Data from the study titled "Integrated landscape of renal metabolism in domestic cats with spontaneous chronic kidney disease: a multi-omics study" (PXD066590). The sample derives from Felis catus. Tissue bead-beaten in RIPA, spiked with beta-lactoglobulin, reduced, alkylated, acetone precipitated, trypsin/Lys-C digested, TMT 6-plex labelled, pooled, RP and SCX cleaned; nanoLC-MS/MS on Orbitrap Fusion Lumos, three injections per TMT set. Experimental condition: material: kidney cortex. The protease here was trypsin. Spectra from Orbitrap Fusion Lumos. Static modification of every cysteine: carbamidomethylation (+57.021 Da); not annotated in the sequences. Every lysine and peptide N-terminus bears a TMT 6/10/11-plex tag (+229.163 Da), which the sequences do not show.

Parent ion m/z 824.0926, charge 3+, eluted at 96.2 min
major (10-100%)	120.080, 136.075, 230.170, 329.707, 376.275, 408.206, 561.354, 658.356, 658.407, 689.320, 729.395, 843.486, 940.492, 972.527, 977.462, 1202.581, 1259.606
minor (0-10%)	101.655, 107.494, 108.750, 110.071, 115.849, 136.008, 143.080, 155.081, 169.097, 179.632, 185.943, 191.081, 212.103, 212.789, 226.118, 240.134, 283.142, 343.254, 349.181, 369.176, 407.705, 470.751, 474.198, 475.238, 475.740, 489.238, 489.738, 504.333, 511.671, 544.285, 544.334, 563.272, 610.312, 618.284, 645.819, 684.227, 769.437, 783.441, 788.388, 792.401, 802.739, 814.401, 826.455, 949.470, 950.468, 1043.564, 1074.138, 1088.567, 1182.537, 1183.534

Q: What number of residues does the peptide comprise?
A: Peptide length = 20 residues.

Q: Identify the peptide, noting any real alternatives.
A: LAEDAPNFDGPAAEGQPGQK
Probability correct: 99%

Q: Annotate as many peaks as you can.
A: 120.080 = F immonium; 143.080 = internal AA; 155.081 = internal GP; 169.097 = internal AP; 212.103 = internal PN; 226.118 = internal QP; 230.170 = whole tag; 240.134 = internal PAA; 329.707 = y4++; 343.254 = b1; 369.176 = internal PAAE; 376.275 = y1; 474.198 = internal PNFD; 504.333 = y2; 561.354 = y3; 658.356 = b4; 658.407 = y4; 729.395 = b5; 769.437 = y5-NH3; 814.401 = y14-NH3++; 826.455 = b6; 843.486 = y6; 940.492 = b7; 972.527 = y7; 1043.564 = y8; 1202.581 = b9; 1259.606 = b10

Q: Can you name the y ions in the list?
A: y1, y2, y3, y4, y6, y7 and y8.

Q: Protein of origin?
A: Eukaryotic translation initiation factor 4 gamma 2 (EIF4G2, A0ABI7YNH9), residues 139 to 158.

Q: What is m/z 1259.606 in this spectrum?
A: Ion: b10. m/z: 1259.606. Corresponds to the first 10 residues (LAEDAPNFDG), charge 1+.